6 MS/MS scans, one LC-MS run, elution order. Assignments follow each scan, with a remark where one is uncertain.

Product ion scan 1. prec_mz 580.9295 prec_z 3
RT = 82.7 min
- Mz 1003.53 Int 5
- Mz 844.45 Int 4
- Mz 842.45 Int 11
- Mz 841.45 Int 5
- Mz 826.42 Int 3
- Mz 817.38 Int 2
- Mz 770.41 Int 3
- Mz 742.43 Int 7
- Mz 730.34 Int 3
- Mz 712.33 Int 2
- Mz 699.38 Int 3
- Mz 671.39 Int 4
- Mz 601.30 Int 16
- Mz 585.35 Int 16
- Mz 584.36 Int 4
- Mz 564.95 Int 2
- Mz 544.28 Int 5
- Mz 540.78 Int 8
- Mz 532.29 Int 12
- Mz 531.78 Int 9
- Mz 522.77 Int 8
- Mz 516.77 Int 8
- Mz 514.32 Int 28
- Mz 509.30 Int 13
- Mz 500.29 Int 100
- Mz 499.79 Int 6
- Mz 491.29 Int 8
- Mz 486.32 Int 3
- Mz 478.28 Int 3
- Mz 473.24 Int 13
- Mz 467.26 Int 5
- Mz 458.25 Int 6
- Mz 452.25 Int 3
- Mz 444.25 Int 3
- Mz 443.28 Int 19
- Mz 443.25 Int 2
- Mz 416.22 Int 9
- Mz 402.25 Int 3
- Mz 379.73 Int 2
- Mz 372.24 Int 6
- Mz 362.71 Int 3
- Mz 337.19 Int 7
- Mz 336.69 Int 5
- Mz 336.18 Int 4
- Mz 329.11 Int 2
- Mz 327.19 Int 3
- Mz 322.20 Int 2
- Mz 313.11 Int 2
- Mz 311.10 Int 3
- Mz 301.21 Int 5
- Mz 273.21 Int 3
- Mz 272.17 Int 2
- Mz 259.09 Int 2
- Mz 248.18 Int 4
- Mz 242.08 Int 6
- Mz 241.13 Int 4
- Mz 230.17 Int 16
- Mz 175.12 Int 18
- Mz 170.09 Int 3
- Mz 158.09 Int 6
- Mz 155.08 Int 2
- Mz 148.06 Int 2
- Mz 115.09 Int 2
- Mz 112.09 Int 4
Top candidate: [TMT6plex]-AAAAAGS[Phospho]DSEGAGPSGR
Confidence: high
Also possible: -
Monoisotopic mass: 1739.7679 Da | Mass error: -0.7 ppm | Share of listed intensity explained: 37% | Bond coverage: 12 of 16 | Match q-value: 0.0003 | Measured neutral mass: 1739.767 Da | Order not shown by the fragments: G6-D8, P14-G16
Annotation: 514.32 = b4, 443.28 = b3, 175.12 = y1, 601.30 = y7, 585.35 = b5, 230.17 = tag ion, 473.24 = y5, 416.22 = y4, 372.24 = b2, 158.09 = y1-17, 301.21 = b1, 544.28 = y6, 112.09 = imm(R-17), 273.21 = a1, 730.34 = y8, 826.42 = b8-98, 486.32 = a4, 817.38 = y9, 712.33 = y8-18

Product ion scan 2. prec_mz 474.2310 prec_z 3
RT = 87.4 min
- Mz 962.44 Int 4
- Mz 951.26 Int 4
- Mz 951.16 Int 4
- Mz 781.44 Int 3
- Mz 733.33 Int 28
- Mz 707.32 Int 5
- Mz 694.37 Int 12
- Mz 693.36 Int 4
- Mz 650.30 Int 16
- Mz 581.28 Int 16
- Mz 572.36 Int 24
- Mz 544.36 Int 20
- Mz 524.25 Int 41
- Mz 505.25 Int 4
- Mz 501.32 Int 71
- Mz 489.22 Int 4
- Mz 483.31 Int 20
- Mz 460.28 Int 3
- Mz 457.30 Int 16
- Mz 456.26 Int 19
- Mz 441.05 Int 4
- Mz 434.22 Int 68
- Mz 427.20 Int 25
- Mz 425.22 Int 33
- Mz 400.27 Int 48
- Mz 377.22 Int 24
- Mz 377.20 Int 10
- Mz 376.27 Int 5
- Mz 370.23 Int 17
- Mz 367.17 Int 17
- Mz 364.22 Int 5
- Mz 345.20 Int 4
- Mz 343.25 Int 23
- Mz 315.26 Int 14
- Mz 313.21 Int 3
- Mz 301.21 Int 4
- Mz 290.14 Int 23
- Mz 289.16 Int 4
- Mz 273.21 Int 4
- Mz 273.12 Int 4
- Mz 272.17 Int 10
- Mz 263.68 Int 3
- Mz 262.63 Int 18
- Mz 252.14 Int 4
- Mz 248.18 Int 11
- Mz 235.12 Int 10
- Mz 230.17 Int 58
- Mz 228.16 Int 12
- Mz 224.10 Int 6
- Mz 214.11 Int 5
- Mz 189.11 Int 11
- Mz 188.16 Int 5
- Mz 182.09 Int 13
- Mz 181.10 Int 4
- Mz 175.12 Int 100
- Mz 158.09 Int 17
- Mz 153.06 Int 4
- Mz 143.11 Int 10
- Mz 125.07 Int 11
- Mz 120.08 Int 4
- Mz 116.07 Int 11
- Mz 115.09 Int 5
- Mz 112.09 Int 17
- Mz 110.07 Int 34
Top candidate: [TMT6plex]-LGTATS[Phospho]GPHDR
Confidence: high
Also possible: -
Monoisotopic mass: 1419.6710 Da | Mass error: +0.1 ppm | Share of listed intensity explained: 58% | Bond coverage: 9 of 10 | Protein: EF-hand domain-containing protein (CHLRE_01g055428v5, A0A2K3E8C8) | Measured neutral mass: 1419.671 Da | Order not shown by the fragments: T5-S6
Annotation: 175.12 = y1, 501.32 = b3, 230.17 = tag ion, 400.27 = b2, 524.25 = y4, 110.07 = imm(H), 427.20 = y3, 572.36 = b4, 343.25 = b1, 290.14 = y2, 483.31 = b3-18, 544.36 = a4, 262.63 = y4^2, 112.09 = imm(R-17), 158.09 = y1-17, 650.30 = y6-98, 581.28 = y5, 315.26 = a1, 235.12 = internal-PH, 214.11 = y3^2, 273.12 = y2-17

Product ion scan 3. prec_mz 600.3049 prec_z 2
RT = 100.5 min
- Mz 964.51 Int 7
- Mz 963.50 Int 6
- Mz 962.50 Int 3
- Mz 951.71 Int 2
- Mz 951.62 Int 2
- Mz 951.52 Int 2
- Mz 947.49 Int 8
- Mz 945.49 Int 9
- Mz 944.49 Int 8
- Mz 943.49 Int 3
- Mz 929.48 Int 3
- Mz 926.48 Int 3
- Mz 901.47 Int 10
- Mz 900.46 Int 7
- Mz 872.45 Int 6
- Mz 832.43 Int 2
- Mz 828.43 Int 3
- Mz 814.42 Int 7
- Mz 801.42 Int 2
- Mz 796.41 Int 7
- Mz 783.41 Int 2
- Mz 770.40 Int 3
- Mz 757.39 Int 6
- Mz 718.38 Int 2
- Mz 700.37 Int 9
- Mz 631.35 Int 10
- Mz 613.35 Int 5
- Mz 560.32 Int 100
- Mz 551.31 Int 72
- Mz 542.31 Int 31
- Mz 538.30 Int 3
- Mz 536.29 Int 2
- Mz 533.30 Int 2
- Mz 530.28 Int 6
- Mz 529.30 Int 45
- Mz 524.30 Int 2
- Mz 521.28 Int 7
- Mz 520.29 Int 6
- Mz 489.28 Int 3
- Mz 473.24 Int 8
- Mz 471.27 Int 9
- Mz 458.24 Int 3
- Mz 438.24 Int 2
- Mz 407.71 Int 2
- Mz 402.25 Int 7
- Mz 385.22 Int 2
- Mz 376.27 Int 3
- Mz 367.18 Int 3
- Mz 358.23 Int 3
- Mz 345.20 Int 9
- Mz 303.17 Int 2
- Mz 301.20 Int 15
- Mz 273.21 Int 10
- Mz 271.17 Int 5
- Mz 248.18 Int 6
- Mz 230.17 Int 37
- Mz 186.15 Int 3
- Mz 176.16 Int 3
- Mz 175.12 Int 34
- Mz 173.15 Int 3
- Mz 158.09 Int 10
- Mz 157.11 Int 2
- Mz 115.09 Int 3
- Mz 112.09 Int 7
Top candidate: [TMT6plex]-AT[Phospho]SAASNLR
Confidence: low
Also possible: [TMT6plex]-ATS[Phospho]AASNLR (low)
Positional isomers that this scan does not fully resolve.
Protein: EF-hand domain-containing protein (CHLRE_09g399215v5, A0A2K3DEV8) | Measured neutral mass: 1198.595 Da
Annotation under the best match: 560.32 = y5, 551.31 = parent-98^2, 230.17 = tag ion, 175.12 = y1, 542.31 = b4-98, 301.20 = b1, 158.09 = y1-17, 273.21 = a1, 631.35 = y6, 471.27 = b3-98, 700.37 = b6-98, 112.09 = imm(R-17), 402.25 = y3, 814.42 = b7-98, 613.35 = b5-98, 271.17 = y2-17, 489.28 = y4, 801.42 = y8-98, 385.22 = y3-17, 718.38 = y7, 157.11 = y1-18

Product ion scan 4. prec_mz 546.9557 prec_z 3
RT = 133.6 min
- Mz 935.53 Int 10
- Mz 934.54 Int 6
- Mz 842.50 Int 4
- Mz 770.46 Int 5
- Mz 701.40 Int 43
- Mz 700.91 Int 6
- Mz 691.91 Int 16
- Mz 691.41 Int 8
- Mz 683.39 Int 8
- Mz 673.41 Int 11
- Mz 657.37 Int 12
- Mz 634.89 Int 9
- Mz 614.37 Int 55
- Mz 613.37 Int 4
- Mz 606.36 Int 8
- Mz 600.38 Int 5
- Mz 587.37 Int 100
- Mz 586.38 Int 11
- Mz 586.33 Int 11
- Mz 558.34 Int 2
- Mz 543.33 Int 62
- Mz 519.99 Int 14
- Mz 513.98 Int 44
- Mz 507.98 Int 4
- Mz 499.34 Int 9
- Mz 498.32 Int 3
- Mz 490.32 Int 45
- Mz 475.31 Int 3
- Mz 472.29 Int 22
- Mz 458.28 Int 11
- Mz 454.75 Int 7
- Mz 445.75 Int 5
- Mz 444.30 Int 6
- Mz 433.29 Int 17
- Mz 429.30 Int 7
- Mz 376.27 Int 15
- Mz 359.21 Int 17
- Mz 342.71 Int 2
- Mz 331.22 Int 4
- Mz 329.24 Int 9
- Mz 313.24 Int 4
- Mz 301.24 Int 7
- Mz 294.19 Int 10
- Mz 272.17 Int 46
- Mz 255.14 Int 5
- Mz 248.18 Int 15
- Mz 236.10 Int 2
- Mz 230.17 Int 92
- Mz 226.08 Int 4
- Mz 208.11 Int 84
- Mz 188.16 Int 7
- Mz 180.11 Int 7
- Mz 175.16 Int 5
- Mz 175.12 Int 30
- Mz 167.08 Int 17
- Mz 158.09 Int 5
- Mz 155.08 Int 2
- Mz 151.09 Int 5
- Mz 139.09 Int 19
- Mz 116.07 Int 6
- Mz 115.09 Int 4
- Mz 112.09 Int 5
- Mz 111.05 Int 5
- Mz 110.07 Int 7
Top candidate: [TMT6plex]-ELAASSS[Phospho]PPGGK[TMT6plex]
Confidence: high
Also possible: [TMT6plex]-ELAASS[Phospho]SPPGGK[TMT6plex] (very low)
Positional isomers that this scan does not fully resolve.
Monoisotopic mass: 1637.8431 Da | Mass error: +1.3 ppm | Share of listed intensity explained: 50% | Bond coverage: 10 of 11 | Measured neutral mass: 1637.845 Da | Order not shown by the fragments: S6-S7
Annotation under the best match: 587.37 = y4, 230.17 = tag ion, 543.33 = b3, 614.37 = b4, 490.32 = y3, 701.40 = b5, 472.29 = b2, 359.21 = b1, 433.29 = y2, 376.27 = y1, 586.38 = a4, 673.41 = a5, 294.19 = y4^2, 683.39 = b5-18, 444.30 = a2, 331.22 = a1, 342.71 = y5^2

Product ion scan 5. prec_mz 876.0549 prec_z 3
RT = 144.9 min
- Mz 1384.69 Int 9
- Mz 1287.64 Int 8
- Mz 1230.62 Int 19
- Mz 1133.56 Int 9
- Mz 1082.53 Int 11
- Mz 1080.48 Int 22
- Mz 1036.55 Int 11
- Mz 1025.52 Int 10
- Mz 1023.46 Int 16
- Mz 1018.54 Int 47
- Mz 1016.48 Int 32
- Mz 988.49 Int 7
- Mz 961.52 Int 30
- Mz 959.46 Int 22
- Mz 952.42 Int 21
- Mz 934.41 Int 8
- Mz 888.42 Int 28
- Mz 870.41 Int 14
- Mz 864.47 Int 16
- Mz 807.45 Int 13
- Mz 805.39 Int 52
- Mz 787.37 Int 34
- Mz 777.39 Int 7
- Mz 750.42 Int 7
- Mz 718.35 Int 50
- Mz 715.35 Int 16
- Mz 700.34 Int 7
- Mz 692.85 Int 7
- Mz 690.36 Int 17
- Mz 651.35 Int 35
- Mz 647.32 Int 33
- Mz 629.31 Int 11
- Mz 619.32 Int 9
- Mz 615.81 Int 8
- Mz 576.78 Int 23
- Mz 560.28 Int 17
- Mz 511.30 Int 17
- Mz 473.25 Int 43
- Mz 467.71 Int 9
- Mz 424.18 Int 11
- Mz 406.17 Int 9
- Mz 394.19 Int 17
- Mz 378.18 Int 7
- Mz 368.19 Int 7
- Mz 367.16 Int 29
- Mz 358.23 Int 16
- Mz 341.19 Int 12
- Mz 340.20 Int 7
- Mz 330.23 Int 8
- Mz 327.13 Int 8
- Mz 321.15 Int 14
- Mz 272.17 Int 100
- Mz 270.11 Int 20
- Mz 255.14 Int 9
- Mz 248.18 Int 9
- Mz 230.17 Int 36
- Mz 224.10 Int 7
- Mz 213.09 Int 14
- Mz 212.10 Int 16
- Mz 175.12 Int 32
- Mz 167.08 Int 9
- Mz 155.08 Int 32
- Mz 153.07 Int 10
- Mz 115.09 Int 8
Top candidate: [TMT6plex]-QDSSASM[Oxidation]AGPGPDGPGGVGM[Oxidation]GLS[Phospho]PR
Confidence: very high
Also possible: -
Monoisotopic mass: 2625.1403 Da | Mass error: +1.0 ppm | Share of listed intensity explained: 69% | Bond coverage: 11 of 24 | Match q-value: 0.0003 | Protein: Uncharacterized protein (CHLRE_11g468900v5, A0A2K3D867) | Measured neutral mass: 2625.143 Da | Order not shown by the fragments: P10-S23
Annotation: 272.17 = y2, 805.39 = b6, 718.35 = b5, 473.25 = b2, 230.17 = tag ion, 787.37 = b6-18, 647.32 = b4, 155.08 = internal-GP, 175.12 = y1, 1016.48 = b9-64, 367.16 = internal-PGPD, 888.42 = b7-64, 959.46 = b8-64, 1080.48 = b9, 952.42 = b7, 270.11 = internal-GPD, 690.36 = a5, 560.28 = b3, 511.30 = y5-98, 358.23 = b1, 212.10 = internal-GPG, 715.35 = y7-98, 1023.46 = b8, 213.09 = internal-PD, 341.19 = y3-98, 424.18 = internal-PGPDG, 629.31 = b4-18, 1082.53 = y12-98, 1025.52 = y11-98, 255.14 = y2-17, 619.32 = a4, 934.41 = b7-18, 330.23 = a1, 327.13 = internal-GPDG, 777.39 = a6, 700.34 = b5-18, 368.19 = internal-PGGVG

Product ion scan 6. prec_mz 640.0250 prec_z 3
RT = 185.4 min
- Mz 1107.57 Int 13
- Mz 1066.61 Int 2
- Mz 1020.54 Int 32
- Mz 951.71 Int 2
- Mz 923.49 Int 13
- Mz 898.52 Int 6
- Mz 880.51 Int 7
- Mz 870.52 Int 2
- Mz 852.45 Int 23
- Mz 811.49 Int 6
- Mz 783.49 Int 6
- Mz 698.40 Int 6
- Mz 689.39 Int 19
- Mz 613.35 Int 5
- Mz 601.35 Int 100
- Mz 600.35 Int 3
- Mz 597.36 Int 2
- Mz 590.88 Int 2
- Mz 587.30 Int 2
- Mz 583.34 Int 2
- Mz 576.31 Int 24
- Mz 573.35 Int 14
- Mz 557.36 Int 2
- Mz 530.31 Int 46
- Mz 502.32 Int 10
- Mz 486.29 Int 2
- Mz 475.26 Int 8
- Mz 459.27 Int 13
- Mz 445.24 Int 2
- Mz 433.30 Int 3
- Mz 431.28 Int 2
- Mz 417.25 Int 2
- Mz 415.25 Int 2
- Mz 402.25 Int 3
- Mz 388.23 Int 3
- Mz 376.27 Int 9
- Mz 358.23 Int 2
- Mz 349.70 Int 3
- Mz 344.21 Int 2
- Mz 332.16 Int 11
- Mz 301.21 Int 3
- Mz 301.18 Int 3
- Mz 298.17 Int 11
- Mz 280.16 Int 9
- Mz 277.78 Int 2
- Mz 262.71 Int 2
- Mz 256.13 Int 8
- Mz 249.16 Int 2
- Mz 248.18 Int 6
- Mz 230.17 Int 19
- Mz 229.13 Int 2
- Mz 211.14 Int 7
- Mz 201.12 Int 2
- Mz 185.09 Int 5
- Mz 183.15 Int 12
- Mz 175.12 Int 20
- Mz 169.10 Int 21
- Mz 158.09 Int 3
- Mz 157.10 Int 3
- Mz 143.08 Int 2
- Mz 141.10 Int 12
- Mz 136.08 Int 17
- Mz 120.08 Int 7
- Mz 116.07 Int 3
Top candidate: [TMT6plex]-AGTAAPISPAYLTSAAAR
Confidence: very high
Also possible: -
Monoisotopic mass: 1917.0523 Da | Mass error: +0.5 ppm | Share of listed intensity explained: 89% | Bond coverage: 15 of 17 | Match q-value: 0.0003 | Measured neutral mass: 1917.053 Da | Order not shown by the fragments: none
Annotation: 601.35 = b5, 530.31 = b4, 1020.54 = y10, 576.31 = y6, 852.45 = y8, 169.10 = internal-AP, 175.12 = y1, 689.39 = y7, 230.17 = tag ion, 136.08 = imm(Y), 573.35 = a5, 1107.57 = y11, 459.27 = b3, 923.49 = y9, 141.10 = internal-AP-28, 183.15 = internal-PI-28, 332.16 = internal-PAY, 298.17 = internal-PIS, 502.32 = a4, 280.16 = internal-PIS-18, 256.13 = internal-SPA, 475.26 = y5, 880.51 = b8-18, 211.14 = internal-PI, 698.40 = b6, 783.49 = a7, 811.49 = b7, 898.52 = b8, 185.09 = internal-SP, 158.09 = y1-17, 301.21 = b1, 157.10 = internal-SP-28, 388.23 = y4, 870.52 = a8, 201.12 = internal-IS, 431.28 = a3, 229.13 = y2-17, 1066.61 = b10, 583.34 = b5-18, 358.23 = b2, 445.24 = internal-PAYL, 143.08 = internal-AA

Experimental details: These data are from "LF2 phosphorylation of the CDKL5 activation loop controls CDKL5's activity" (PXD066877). The sample was prepared from Chlamydomonas reinhardtii. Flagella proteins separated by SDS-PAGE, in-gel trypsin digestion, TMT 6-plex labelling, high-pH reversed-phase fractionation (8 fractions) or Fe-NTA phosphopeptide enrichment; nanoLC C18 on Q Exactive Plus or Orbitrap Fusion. Experimental condition: method: TMT 6-plex, Q Exactive Plus. The peptides result from digestion with trypsin. Fragmented using HCD.